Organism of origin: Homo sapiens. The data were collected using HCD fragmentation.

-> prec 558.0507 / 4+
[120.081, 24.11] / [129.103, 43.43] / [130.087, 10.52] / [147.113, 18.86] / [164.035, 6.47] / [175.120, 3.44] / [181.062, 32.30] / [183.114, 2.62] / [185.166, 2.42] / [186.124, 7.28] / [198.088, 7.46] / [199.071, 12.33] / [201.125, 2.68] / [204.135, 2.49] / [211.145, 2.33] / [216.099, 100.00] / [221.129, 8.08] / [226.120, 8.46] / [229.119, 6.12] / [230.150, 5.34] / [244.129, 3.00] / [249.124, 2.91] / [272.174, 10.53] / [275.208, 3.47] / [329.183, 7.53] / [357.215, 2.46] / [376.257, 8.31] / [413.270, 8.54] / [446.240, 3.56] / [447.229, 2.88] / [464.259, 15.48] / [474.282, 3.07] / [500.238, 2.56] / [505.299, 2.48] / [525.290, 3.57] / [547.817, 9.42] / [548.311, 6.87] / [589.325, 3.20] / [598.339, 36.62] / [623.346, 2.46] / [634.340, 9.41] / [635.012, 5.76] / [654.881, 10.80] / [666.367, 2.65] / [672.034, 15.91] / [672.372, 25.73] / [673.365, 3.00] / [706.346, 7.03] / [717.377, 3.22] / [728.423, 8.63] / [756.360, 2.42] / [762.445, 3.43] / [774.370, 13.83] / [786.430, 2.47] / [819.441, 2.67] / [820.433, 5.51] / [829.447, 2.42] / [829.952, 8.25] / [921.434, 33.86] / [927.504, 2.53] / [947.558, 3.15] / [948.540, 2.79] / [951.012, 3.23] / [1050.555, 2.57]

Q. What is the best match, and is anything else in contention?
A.
1. SQIDKSDFITFGKKEETKK (99%)

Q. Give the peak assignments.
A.
120.081	Imm-F
129.103	y1-H2O
130.087	y1-NH3
147.113	y1
186.124	int(GK)
198.088	b2-H2O
199.071	b2-NH3
201.125	int(ID-CO)
216.099	b2
221.129	int(TF-CO)
229.119	int(ID)
230.150	int(TK)
244.129	int(DK)
249.124	int(TF)
275.208	y2
329.183	b3
357.215	int(IDK)
376.257	y3
474.282	y8++
505.299	y4
547.817	y9++
598.339	y10++
634.340	y5
654.881	y11++
672.034	y17+++
672.372	y17+++ isotope
728.423	y12++
756.360	b7-H2O
762.445	y6
774.370	b7
820.433	y14-H2O++
829.447	y14++
921.434	b8
947.558	y8
951.012	y16++

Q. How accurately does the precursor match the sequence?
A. The expected m/z is 558.0495, making the error +2.2 ppm.

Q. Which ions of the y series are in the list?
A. y1, y2, y3, y4, y5, y6, y8, y9, y10, y11, y12, y14, y16 and y17.